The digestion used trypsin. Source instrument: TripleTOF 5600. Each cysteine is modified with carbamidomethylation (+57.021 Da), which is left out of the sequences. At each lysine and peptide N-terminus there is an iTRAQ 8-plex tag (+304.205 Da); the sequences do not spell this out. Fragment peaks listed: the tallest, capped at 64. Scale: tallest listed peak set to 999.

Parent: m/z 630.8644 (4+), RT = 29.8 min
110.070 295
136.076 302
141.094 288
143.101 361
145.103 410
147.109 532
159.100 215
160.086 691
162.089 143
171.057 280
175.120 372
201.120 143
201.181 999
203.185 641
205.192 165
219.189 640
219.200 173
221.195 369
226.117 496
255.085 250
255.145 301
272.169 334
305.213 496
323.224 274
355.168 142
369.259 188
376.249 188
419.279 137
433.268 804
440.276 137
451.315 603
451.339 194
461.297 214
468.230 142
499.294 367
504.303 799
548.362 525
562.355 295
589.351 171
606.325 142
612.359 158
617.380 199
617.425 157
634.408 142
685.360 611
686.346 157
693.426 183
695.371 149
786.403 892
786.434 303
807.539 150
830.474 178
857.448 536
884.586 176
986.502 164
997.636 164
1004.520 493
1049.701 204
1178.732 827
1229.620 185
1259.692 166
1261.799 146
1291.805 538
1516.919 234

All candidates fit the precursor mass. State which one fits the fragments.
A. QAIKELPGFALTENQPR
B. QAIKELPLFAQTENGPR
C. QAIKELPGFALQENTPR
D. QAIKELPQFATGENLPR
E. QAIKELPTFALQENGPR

Final answer: D, QAIKELPQFATGENLPR. Matched b and y ions per candidate: 10 for A, 9 for B, 10 for C, 15 for D and 9 for E.

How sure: 0.99
Ion assignments: 175.120 y(1) | 255.145 y(2)-NH3 | 272.169 y(2) | 305.213 cleaved tag | 433.268 b(1) | 499.294 y(4) | 504.303 b(2) | 617.380 b(3) | 617.425 int AIK | 685.360 y(6) | 786.403 y(7) | 857.448 y(8) | 986.502 y(9)-H2O | 1004.520 y(9) | 1049.701 b(4) | 1178.732 b(5) | 1229.620 y(11) | 1291.805 b(6) | 1516.919 b(8)